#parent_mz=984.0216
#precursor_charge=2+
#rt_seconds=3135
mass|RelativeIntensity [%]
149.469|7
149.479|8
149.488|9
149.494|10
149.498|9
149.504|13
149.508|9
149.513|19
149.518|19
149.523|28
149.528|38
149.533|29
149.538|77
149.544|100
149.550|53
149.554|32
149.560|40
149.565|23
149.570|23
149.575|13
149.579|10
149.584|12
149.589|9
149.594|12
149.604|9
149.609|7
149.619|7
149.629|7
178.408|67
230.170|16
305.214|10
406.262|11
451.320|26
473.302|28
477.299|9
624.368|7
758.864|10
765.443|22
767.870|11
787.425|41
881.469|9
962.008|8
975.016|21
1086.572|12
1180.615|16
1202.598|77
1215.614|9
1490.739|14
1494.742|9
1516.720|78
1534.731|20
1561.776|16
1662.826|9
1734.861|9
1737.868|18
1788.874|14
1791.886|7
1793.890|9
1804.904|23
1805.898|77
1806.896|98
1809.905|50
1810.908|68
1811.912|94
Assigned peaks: 451.320 (y1 +K[TMTpro]), 765.443 (y5), 1086.572 (y8 +ALD[Cation:Na]), 1215.614 (y9 +E), 1490.739 (y11 +FQ), 1561.776 (y12 +A), 406.262 (b1 +[TMTpro]-T), 477.299 (b2 +A), 624.368 (b3 +F), 881.469 (b5 +QE), 1202.598 (b8 +ALD[Cation:Na]), 1516.720 (b12), 975.016 (p-H2O²⁺), 305.214 (whole tag)
Candidate: [TMTpro]-TAFQEALDAAGDK[TMTpro] with a sodium ion in place of a proton (+21.982 Da) (unlocalised), 0.90
Organism: Homo sapiens | Neutral mass: 1966.029 Da

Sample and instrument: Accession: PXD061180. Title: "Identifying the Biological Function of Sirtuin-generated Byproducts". In terms of species, the sample is from Homo sapiens. Sample details: strain: HCT116; material: cell lysate; extract: soluble fraction after 48-58 °C heat gradient; multiplexed treatments: water control, O-acetyl-ADP-ribose, ADP-ribose, nicotinamide, NAD, AMP (1 mM each). The peptides result from digestion with trypsin. Instrument: Orbitrap Fusion Lumos; fragmentation: HCD.